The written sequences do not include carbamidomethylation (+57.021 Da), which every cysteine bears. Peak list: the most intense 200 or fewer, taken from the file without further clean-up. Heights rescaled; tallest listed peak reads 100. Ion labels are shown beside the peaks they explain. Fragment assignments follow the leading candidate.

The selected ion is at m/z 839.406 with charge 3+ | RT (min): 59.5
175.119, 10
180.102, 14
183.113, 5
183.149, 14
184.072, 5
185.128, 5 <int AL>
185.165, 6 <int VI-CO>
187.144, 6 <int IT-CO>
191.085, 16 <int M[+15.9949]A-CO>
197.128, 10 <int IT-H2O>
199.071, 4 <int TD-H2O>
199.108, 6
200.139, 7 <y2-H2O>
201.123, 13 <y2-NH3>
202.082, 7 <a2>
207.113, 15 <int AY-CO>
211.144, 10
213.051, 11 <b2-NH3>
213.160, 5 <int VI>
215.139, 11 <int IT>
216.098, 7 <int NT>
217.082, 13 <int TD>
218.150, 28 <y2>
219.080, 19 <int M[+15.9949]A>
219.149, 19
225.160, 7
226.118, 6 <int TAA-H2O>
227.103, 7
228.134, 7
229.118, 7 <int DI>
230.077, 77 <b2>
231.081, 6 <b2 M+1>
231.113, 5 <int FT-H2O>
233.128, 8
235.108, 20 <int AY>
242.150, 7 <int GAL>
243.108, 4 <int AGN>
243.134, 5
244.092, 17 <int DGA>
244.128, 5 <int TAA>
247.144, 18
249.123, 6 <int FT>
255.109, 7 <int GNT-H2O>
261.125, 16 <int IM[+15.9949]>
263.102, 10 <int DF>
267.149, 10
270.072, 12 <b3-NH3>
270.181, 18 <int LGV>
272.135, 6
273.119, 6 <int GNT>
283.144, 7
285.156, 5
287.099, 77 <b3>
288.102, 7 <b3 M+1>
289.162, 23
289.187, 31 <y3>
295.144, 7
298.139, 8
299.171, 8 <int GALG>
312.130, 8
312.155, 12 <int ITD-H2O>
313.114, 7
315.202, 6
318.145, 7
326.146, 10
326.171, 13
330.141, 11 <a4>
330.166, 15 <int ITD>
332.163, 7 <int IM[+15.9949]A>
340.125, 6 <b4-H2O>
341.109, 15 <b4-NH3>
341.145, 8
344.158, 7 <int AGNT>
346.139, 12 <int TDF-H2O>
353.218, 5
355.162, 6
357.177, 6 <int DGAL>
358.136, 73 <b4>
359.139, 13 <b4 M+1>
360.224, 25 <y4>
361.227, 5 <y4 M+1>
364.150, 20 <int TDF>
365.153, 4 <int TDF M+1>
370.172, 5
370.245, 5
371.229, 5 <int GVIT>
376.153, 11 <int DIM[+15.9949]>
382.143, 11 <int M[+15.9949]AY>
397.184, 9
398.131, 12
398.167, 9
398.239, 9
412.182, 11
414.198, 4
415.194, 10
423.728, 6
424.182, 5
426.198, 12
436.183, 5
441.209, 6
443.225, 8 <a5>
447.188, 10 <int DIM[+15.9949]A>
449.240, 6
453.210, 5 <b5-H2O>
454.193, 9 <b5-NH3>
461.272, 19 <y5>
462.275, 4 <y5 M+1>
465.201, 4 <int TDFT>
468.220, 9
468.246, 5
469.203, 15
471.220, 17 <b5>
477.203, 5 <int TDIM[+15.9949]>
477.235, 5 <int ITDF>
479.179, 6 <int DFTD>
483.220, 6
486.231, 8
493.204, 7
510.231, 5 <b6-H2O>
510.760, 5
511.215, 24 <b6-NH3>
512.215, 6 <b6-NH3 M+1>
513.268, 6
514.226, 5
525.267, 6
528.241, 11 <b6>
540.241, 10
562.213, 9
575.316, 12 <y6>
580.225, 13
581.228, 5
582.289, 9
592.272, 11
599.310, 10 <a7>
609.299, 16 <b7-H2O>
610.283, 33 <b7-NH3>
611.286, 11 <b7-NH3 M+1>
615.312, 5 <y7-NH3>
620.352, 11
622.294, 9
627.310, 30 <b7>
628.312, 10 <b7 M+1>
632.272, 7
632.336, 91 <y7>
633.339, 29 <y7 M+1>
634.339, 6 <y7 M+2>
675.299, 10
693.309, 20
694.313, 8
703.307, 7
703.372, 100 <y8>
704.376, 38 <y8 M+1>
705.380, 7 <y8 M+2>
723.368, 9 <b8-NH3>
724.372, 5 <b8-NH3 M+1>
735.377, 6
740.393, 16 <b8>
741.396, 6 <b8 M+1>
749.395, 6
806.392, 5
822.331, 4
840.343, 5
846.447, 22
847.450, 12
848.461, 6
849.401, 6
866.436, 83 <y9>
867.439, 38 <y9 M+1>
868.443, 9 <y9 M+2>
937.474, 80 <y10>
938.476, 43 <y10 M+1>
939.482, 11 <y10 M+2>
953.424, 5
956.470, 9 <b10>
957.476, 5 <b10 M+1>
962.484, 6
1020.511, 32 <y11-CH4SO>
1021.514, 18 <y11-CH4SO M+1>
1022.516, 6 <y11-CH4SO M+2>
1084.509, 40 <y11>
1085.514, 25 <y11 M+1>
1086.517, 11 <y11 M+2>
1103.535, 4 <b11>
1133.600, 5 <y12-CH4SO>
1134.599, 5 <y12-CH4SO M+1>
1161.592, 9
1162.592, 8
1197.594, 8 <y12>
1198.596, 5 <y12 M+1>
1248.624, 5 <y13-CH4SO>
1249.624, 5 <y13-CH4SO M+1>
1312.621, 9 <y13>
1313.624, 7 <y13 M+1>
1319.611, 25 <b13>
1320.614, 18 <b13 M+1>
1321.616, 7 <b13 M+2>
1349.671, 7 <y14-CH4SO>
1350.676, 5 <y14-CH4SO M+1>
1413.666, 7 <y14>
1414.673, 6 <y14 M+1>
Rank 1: NDGALGVITDFTDIM[+15.9949]AYAGNTAAAK
Estimated probability: 99%
Formula: C108H170N28O39S
Calculated monoisotopic mass: 2515.1901 Da
Share of listed intensity explained: 74%
Backbone bonds with an ion: 21 of 24
Source protein: Major outer membrane protein OmpU (ompU, B6END2)
Position in protein: 114-138
Protein's organism: Aliivibrio salmonicida
Neutral mass: 2515.196 Da
Order taken from the database: N1-D2, T9-D10, A24-K25

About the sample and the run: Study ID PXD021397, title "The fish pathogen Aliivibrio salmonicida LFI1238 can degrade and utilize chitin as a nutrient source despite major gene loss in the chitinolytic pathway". The sample derives from Aliivibrio salmonicida LFI1238. Sample details: strain: LFI1238; medium: minimal medium with 1% beta-chitin as sole carbon source; time: mid-exponential phase. The protease used was trypsin. Spectra were acquired by HCD fragmentation; the instrument was Q Exactive.